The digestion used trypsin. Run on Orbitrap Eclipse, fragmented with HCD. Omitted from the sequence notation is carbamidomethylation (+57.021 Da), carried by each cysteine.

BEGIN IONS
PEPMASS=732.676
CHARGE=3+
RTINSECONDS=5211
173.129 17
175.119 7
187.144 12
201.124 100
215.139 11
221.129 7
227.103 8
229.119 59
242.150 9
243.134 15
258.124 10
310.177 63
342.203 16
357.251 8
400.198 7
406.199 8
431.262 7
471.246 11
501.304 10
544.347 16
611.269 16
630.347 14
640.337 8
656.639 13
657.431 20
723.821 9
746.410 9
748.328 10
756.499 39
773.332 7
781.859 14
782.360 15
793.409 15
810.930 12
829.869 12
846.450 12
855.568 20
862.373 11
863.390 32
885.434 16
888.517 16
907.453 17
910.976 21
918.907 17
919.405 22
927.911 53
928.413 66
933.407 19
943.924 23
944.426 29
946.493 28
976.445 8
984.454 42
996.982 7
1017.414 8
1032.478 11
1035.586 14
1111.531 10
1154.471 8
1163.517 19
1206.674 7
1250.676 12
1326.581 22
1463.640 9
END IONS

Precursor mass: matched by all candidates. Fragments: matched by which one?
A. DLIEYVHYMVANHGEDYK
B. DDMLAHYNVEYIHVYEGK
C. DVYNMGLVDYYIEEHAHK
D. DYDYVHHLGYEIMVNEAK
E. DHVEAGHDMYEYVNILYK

A.

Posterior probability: 0.99
Peak identities:
201.124 a2
215.139 internal IE-28
229.119 b2
243.134 internal IE
310.177 y2
342.203 b3
400.198 internal YVH
406.199 internal IEY
471.246 b4
611.269 y5
656.639 y16^3+
748.328 y6
781.859 y13^2+
782.360 y13^2+ M+1
862.373 y7
863.390 y14^2+
918.907 y15-18^2+
919.405 y15-17^2+
927.911 y15^2+
928.413 y15^2+ M+1
933.407 y8
943.924 b16^2+
944.426 b16^2+ M+1
984.454 y16^2+
1032.478 y9
1163.517 y10
1326.581 y11
1463.640 y12